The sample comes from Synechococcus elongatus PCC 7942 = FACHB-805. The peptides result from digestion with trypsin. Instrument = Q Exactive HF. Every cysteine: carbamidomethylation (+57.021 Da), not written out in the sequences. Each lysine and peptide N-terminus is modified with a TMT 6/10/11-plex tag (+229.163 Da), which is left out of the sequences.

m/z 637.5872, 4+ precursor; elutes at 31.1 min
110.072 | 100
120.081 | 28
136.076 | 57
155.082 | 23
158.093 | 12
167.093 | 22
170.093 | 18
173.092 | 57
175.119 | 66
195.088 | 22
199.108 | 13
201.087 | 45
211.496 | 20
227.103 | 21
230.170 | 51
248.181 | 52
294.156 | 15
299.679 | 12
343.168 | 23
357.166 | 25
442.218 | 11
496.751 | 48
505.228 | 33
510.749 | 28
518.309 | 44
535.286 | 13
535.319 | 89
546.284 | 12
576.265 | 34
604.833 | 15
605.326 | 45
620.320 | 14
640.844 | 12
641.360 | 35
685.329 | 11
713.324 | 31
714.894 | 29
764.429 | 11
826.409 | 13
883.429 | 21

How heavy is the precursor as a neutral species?
Multiplying (m/z − 1.00728) by 4 gives a neutral mass of 2546.320 Da.

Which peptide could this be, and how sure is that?
CDAHLGHVFPDGPKPTGQR (almost certain)

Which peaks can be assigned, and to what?
110.072 is imm H, 120.081 is imm F, 155.082 is internal GP, 158.093 is y1-NH3, 167.093 is internal GH-CO, 175.119 is y1, 195.088 is internal GH, 199.108 is internal PT, 230.170 is cleaved tag, 294.156 is internal GHV, 357.166 is b4 2+, 442.218 is b6 2+, 505.228 is b2, 510.749 is b7 2+, 535.319 is y8 2+, 576.265 is b3, 641.360 is y10 2+, 685.329 is a4, 713.324 is b4, 714.894 is y11 2+, 764.429 is y12 2+, 826.409 is b5, 883.429 is b6

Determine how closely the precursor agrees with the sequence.
Calculated m/z 637.5877 implies an error of -0.8 ppm.